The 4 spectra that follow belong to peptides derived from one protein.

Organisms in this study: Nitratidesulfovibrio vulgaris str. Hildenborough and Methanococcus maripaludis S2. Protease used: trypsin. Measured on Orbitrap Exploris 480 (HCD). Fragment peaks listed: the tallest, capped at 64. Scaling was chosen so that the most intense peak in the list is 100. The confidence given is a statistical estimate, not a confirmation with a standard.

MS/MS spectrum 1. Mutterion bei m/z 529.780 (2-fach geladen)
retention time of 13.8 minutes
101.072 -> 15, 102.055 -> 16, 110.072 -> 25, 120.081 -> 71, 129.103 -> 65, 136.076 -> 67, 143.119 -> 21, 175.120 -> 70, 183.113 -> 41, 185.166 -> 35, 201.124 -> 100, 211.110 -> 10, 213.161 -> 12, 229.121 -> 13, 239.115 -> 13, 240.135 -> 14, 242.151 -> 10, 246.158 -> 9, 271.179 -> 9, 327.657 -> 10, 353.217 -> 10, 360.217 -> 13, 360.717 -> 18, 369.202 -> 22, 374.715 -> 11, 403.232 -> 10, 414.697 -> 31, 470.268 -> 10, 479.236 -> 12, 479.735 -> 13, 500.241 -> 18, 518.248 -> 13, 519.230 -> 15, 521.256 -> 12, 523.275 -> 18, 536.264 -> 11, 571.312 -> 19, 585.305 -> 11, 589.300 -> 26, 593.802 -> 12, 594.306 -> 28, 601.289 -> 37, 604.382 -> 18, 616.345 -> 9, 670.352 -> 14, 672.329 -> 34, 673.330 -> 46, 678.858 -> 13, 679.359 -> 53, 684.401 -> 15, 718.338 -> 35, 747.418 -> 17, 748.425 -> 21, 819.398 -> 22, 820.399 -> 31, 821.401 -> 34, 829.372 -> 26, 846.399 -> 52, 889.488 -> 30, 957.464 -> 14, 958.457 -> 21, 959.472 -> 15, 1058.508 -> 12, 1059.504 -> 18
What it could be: {"VLQEGEIDR": "99%"}
Fragment assignments:
101.072 -> 15 [Q immonium], 102.055 -> 16 [E immonium], 110.072 -> 25 [none], 120.081 -> 71 [none], 129.103 -> 65 [none], 136.076 -> 67 [none], 143.119 -> 21 [none], 175.120 -> 70 [y1], 183.113 -> 41 [none], 185.166 -> 35 [a2], 201.124 -> 100 [none], 211.110 -> 10 [none], 213.161 -> 12 [b2], 229.121 -> 13 [none], 239.115 -> 13 [none], 240.135 -> 14 [none], 242.151 -> 10 [none], 246.158 -> 9 [none], 271.179 -> 9 [none], 327.657 -> 10 [none], 353.217 -> 10 [none], 360.217 -> 13 [none], 360.717 -> 18 [none], 369.202 -> 22 [none], 374.715 -> 11 [none], 403.232 -> 10 [y3], 414.697 -> 31 [y7-H2O++], 470.268 -> 10 [b4], 479.236 -> 12 [none], 479.735 -> 13 [none], 500.241 -> 18 [none], 518.248 -> 13 [none], 519.230 -> 15 [none], 521.256 -> 12 [none], 523.275 -> 18 [none], 536.264 -> 11 [none], 571.312 -> 19 [none], 585.305 -> 11 [none], 589.300 -> 26 [y5], 593.802 -> 12 [none], 594.306 -> 28 [none], 601.289 -> 37 [none], 604.382 -> 18 [none], 616.345 -> 9 [none], 670.352 -> 14 [none], 672.329 -> 34 [none], 673.330 -> 46 [none], 678.858 -> 13 [none], 679.359 -> 53 [none], 684.401 -> 15 [none], 718.338 -> 35 [y6], 747.418 -> 17 [none], 748.425 -> 21 [none], 819.398 -> 22 [none], 820.399 -> 31 [none], 821.401 -> 34 [none], 829.372 -> 26 [y7-NH3], 846.399 -> 52 [y7], 889.488 -> 30 [none], 957.464 -> 14 [none], 958.457 -> 21 [none], 959.472 -> 15 [none], 1058.508 -> 12 [none], 1059.504 -> 18 [none]
Likely interfering peptide: EVGIKTHFATMGHR, 3+, precursor 528.61. Ions: 229.121 is b2 | 369.202 is y3 | 500.241 is y4 | 601.289 is y5 | 672.329 is y6 | 819.398 is y7

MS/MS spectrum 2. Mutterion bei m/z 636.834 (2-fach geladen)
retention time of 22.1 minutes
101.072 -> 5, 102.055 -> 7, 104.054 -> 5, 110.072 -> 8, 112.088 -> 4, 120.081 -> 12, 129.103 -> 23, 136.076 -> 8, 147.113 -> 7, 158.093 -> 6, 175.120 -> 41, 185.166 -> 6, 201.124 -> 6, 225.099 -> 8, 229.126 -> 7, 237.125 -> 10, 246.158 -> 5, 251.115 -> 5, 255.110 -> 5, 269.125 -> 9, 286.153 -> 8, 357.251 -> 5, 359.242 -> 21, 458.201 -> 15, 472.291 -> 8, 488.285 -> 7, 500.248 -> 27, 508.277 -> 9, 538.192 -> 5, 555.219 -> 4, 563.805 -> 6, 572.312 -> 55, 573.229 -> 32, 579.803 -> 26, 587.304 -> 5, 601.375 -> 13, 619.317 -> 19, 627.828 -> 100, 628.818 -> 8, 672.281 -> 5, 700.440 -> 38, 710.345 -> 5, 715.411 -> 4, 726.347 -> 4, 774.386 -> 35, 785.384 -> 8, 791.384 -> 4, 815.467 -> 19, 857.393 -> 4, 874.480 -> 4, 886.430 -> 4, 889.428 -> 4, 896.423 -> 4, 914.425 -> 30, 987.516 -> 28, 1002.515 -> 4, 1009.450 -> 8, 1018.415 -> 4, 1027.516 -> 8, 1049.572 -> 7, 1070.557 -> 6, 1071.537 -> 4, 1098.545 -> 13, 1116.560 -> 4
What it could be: {"ERGDDVLELAR": "99%"}
Fragment assignments:
101.072 -> 5 [none], 102.055 -> 7 [a1], 104.054 -> 5 [none], 110.072 -> 8 [none], 112.088 -> 4 [R-NH3 immonium], 120.081 -> 12 [none], 129.103 -> 23 [none], 136.076 -> 8 [none], 147.113 -> 7 [none], 158.093 -> 6 [y1-NH3], 175.120 -> 41 [y1], 185.166 -> 6 [none], 201.124 -> 6 [none], 225.099 -> 8 [none], 229.126 -> 7 [none], 237.125 -> 10 [none], 246.158 -> 5 [y2], 251.115 -> 5 [none], 255.110 -> 5 [none], 269.125 -> 9 [b2-NH3], 286.153 -> 8 [b2], 357.251 -> 5 [none], 359.242 -> 21 [y3], 458.201 -> 15 [b4], 472.291 -> 8 [none], 488.285 -> 7 [y4], 500.248 -> 27 [none], 508.277 -> 9 [none], 538.192 -> 5 [none], 555.219 -> 4 [b5-H2O], 563.805 -> 6 [y10-NH3++], 572.312 -> 55 [y10++], 573.229 -> 32 [b5], 579.803 -> 26 [none], 587.304 -> 5 [none], 601.375 -> 13 [y5], 619.317 -> 19 [none], 627.828 -> 100 [precursor-H2O++], 628.818 -> 8 [none], 672.281 -> 5 [none], 700.440 -> 38 [y6], 710.345 -> 5 [none], 715.411 -> 4 [none], 726.347 -> 4 [none], 774.386 -> 35 [none], 785.384 -> 8 [b7], 791.384 -> 4 [none], 815.467 -> 19 [y7], 857.393 -> 4 [none], 874.480 -> 4 [none], 886.430 -> 4 [a8], 889.428 -> 4 [none], 896.423 -> 4 [b8-H2O], 914.425 -> 30 [b8], 987.516 -> 28 [y9], 1002.515 -> 4 [none], 1009.450 -> 8 [none], 1018.415 -> 4 [none], 1027.516 -> 8 [b9], 1049.572 -> 7 [none], 1070.557 -> 6 [a10], 1071.537 -> 4 [none], 1098.545 -> 13 [b10], 1116.560 -> 4 [none]

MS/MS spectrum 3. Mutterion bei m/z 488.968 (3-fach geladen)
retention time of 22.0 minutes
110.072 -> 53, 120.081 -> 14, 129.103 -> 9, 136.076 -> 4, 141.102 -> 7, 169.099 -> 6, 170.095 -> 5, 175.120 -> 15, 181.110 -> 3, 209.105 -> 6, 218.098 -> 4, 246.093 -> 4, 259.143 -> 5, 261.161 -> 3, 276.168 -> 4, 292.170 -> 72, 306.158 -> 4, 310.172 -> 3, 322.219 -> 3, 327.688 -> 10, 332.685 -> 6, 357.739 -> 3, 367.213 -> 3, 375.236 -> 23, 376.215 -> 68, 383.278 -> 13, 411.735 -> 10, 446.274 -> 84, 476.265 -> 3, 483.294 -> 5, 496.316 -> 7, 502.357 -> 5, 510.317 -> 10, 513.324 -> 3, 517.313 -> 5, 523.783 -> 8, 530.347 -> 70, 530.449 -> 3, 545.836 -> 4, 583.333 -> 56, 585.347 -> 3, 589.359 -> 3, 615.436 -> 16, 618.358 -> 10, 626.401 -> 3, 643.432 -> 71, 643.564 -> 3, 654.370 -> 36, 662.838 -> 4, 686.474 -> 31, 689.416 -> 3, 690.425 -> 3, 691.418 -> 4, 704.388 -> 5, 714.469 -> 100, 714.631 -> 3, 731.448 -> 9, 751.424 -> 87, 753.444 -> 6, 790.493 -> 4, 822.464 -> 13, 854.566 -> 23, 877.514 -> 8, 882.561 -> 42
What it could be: {"RILFLAPAHAVTR": "99%"}
Fragment assignments:
110.072 -> 53 [H immonium], 120.081 -> 14 [F immonium], 129.103 -> 9 [none], 136.076 -> 4 [none], 141.102 -> 7 [int. AP-CO], 169.099 -> 6 [int. AP], 170.095 -> 5 [none], 175.120 -> 15 [y1], 181.110 -> 3 [int. AH-CO], 209.105 -> 6 [int. AH], 218.098 -> 4 [none], 246.093 -> 4 [none], 259.143 -> 5 [y2-NH3], 261.161 -> 3 [int. LF], 276.168 -> 4 [y2], 292.170 -> 72 [y5++], 306.158 -> 4 [int. PAH], 310.172 -> 3 [none], 322.219 -> 3 [b5++], 327.688 -> 10 [y6++], 332.685 -> 6 [none], 357.739 -> 3 [b6++], 367.213 -> 3 [y7-H2O++], 375.236 -> 23 [y3], 376.215 -> 68 [y7++], 383.278 -> 13 [b3], 411.735 -> 10 [y8++], 446.274 -> 84 [y4], 476.265 -> 3 [int. PAHAV], 483.294 -> 5 [precursor-NH3+++], 496.316 -> 7 [none], 502.357 -> 5 [none], 510.317 -> 10 [b9++], 513.324 -> 3 [b4-NH3], 517.313 -> 5 [none], 523.783 -> 8 [none], 530.347 -> 70 [b4], 530.449 -> 3 [none], 545.836 -> 4 [b10++], 583.333 -> 56 [y5], 585.347 -> 3 [none], 589.359 -> 3 [none], 615.436 -> 16 [a5], 618.358 -> 10 [none], 626.401 -> 3 [b5-NH3], 643.432 -> 71 [b5], 643.564 -> 3 [none], 654.370 -> 36 [y6], 662.838 -> 4 [none], 686.474 -> 31 [a6], 689.416 -> 3 [none], 690.425 -> 3 [none], 691.418 -> 4 [none], 704.388 -> 5 [none], 714.469 -> 100 [b6], 714.631 -> 3 [none], 731.448 -> 9 [none], 751.424 -> 87 [y7], 753.444 -> 6 [none], 790.493 -> 4 [none], 822.464 -> 13 [y8], 854.566 -> 23 [a8], 877.514 -> 8 [none], 882.561 -> 42 [b8]

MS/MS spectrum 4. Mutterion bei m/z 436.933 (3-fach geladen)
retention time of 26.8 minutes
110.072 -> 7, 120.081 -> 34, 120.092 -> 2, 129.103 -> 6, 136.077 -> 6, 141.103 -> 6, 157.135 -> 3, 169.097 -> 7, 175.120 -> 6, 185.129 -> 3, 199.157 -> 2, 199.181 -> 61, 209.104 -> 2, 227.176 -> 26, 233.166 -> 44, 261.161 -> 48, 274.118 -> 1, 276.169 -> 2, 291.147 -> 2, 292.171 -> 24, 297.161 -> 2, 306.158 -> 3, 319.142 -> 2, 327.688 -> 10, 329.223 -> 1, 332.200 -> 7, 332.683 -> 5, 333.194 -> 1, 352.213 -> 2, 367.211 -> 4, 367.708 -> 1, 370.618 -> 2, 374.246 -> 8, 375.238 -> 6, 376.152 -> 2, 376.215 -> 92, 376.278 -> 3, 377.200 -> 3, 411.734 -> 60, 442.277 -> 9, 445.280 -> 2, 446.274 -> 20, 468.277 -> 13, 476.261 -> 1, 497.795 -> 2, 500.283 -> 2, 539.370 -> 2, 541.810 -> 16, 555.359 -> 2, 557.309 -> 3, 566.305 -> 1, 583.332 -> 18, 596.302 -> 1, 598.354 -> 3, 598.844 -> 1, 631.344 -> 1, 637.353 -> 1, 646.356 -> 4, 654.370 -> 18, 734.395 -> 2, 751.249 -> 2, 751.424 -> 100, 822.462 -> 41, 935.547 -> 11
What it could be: {"ILFLAPAHAVTR": "99%"}
Fragment assignments:
110.072 -> 7 [H immonium], 120.081 -> 34 [F immonium], 120.092 -> 2 [none], 129.103 -> 6 [none], 136.077 -> 6 [none], 141.103 -> 6 [int. AP-CO], 157.135 -> 3 [int. LA-CO], 169.097 -> 7 [int. AP], 175.120 -> 6 [y1], 185.129 -> 3 [int. LA], 199.157 -> 2 [none], 199.181 -> 61 [a2], 209.104 -> 2 [int. AH], 227.176 -> 26 [b2], 233.166 -> 44 [int. LF-CO], 261.161 -> 48 [int. LF], 274.118 -> 1 [none], 276.169 -> 2 [y2], 291.147 -> 2 [none], 292.171 -> 24 [y5++], 297.161 -> 2 [none], 306.158 -> 3 [int. PAH], 319.142 -> 2 [none], 327.688 -> 10 [y6++], 329.223 -> 1 [none], 332.200 -> 7 [int. FLA], 332.683 -> 5 [none], 333.194 -> 1 [none], 352.213 -> 2 [none], 367.211 -> 4 [y7-H2O++], 367.708 -> 1 [none], 370.618 -> 2 [none], 374.246 -> 8 [b3], 375.238 -> 6 [y3], 376.152 -> 2 [none], 376.215 -> 92 [y7++], 376.278 -> 3 [none], 377.200 -> 3 [none], 411.734 -> 60 [y8++], 442.277 -> 9 [none], 445.280 -> 2 [int. LFLA], 446.274 -> 20 [y4], 468.277 -> 13 [y9++], 476.261 -> 1 [int. PAHAV], 497.795 -> 2 [none], 500.283 -> 2 [none], 539.370 -> 2 [none], 541.810 -> 16 [y10++], 555.359 -> 2 [none], 557.309 -> 3 [none], 566.305 -> 1 [y5-NH3], 583.332 -> 18 [y5], 596.302 -> 1 [none], 598.354 -> 3 [y11++], 598.844 -> 1 [none], 631.344 -> 1 [none], 637.353 -> 1 [none], 646.356 -> 4 [none], 654.370 -> 18 [y6], 734.395 -> 2 [y7-NH3], 751.249 -> 2 [none], 751.424 -> 100 [y7], 822.462 -> 41 [y8], 935.547 -> 11 [y9]

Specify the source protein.
Transcriptional regulatory protein (DVU_1063, Q72D66, Nitratidesulfovibrio vulgaris).

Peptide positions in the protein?
RILFLAPAHAVTR (7-19), ILFLAPAHAVTR (8-19), VLQEGEIDR (261-269), ERGDDVLELAR (319-329).

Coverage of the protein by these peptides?
7% coverage, from 33 of 479 residues.